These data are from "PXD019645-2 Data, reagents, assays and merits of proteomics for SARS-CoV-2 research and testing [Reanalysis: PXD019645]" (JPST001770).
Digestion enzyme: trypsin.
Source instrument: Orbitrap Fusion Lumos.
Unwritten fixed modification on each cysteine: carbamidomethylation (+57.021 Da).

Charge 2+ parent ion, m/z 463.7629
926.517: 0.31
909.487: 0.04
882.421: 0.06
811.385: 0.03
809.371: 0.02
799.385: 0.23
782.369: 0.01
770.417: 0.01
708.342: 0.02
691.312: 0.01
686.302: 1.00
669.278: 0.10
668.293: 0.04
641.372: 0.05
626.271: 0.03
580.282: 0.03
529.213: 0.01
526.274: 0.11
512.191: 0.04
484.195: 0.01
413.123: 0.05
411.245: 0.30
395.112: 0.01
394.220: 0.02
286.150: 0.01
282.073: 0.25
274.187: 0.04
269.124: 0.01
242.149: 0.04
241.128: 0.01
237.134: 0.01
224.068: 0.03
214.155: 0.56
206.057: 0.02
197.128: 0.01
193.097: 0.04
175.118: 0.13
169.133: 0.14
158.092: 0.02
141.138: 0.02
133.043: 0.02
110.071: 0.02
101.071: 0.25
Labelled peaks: parent (926.517) | y1 (175.118) | y7 (641.372) | y1-NH3 (158.092) | y8 (770.417) | b2 (286.150) | b2-NH3 (269.124)
Call: REPGALGAR, 90%
PTMs: none | Monoisotopic mass: 925.5094 Da | Mass error: +2.0 ppm | Explained intensity: 13% | Neutral mass: 925.511 Da | Order not fixed by the main ion series: P3-A8